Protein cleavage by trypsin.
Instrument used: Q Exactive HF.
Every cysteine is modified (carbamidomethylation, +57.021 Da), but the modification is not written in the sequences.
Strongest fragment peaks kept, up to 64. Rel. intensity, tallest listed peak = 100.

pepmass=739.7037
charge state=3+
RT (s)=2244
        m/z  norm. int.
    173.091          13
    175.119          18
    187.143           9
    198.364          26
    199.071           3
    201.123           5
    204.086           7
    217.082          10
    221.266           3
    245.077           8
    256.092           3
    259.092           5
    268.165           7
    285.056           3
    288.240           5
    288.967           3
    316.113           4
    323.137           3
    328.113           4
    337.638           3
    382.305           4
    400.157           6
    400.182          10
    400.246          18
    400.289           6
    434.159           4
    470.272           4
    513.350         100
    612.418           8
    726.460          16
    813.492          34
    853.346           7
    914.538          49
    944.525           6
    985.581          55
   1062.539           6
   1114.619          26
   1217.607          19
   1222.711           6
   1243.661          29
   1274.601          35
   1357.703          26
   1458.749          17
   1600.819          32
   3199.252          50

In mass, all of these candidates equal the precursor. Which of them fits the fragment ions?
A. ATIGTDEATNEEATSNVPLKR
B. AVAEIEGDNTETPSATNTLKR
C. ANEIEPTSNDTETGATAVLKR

A, peptide ATIGTDEATNEEATSNVPLKR.

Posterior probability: 99%
Interpreted peaks: b2 = 173.091, y1 = 175.119, int TD-H2O = 199.071, int TD = 217.082, int DE = 245.077, int EE = 259.092, b3-H2O = 268.165, int DEA = 316.113, y4 = 513.350, y5 = 612.418, y6 = 726.460, y7 = 813.492, y8 = 914.538, y9 = 985.581, y10 = 1114.619, y11 = 1243.661, y12 = 1357.703, y13 = 1458.749